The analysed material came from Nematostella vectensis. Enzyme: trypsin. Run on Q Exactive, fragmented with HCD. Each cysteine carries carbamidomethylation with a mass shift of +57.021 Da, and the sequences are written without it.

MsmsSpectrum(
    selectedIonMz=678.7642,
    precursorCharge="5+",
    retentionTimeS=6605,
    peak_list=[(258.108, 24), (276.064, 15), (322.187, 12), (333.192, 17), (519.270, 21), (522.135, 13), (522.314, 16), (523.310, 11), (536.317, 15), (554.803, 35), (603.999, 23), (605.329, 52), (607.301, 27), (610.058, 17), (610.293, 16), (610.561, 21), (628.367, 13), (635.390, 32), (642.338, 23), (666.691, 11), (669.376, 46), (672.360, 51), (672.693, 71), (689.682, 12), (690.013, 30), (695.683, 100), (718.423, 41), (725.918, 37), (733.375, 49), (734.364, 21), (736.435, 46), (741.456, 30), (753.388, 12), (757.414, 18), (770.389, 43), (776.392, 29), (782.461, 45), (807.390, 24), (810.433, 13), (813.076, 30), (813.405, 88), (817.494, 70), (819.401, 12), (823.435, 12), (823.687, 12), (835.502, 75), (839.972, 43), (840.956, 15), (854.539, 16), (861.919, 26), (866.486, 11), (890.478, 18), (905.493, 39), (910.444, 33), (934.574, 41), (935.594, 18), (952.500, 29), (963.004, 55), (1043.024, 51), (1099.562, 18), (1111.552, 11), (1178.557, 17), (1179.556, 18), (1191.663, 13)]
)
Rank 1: VTLAHLTVVQELCDM[+15.9949]DLLK[+42.0106]TPEHFPIRR
Confidence in the match: very low
Could also be: nothing close
Observed mass: 3388.785 Da
Annotated peaks: {"522.314": "b5", "523.310": "b10-NH3(2+)", "635.390": "b6", "718.423": "y11(2+)", "736.435": "b7", "817.494": "b8-H2O", "819.401": "y19(3+)", "835.502": "b8", "934.574": "b9", "1191.663": "b11"}